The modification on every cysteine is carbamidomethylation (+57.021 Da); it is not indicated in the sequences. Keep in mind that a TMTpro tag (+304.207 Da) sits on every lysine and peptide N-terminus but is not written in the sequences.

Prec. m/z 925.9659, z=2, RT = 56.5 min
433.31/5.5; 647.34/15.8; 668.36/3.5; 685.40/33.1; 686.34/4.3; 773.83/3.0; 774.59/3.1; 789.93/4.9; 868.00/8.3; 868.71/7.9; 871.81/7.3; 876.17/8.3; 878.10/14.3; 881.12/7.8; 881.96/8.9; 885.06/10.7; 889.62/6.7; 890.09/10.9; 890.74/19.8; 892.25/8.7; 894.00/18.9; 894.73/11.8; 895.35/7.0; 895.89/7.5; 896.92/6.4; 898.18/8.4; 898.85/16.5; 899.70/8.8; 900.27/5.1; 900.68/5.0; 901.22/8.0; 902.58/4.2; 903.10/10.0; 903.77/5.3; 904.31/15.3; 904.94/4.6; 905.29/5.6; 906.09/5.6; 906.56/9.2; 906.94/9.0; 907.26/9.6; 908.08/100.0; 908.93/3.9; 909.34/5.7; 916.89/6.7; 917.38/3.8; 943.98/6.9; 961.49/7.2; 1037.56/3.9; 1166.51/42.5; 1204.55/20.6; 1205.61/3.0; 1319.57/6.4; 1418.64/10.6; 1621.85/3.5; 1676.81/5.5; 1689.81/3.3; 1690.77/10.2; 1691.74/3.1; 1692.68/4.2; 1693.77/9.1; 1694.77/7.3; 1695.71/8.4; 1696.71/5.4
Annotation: 685.40 -> y(6); 961.49 -> y(8) +FE; 1204.55 -> y(10) +NE; 1319.57 -> y(11) +D; 1418.64 -> y(12) +V; 433.31 -> b(1) +Q; 647.34 -> b(3) +VD; 1037.56 -> b(6) +NEF; 1166.51 -> b(7) +E; 1676.81 -> b(12); 668.36 -> y(6)-NH3; 686.34 -> y(6) 13C; 1205.61 -> y(10) 13C
Suggested sequence: QVDNEFEPGQVER
Assignment confidence: secure, 99%
PTMs: only the fixed ones
Molecular formula: C73[13C]7H124N20[15N]2O28
Calculated monoisotopic mass: 1849.9131 Da
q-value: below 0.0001
Protein match: Cytoskeleton protein RodZ-like C-terminal domain-containing protein (KY5_5879, A0A291QHA2)
Taxon: Streptomyces formicae

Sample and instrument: Sample species: Streptomyces formicae. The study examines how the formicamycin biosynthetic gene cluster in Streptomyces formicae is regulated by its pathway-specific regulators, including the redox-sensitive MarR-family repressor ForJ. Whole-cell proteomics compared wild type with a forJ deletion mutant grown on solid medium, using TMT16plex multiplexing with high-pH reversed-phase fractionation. Experimental condition: material: whole-cell biomass; medium: SFM agar; time: 5 days growth. Proteolysis was carried out with trypsin. How were the spectra acquired? On Orbitrap Eclipse, using CID. Low-resolution MS/MS; allow 0.5 m/z on fragment masses.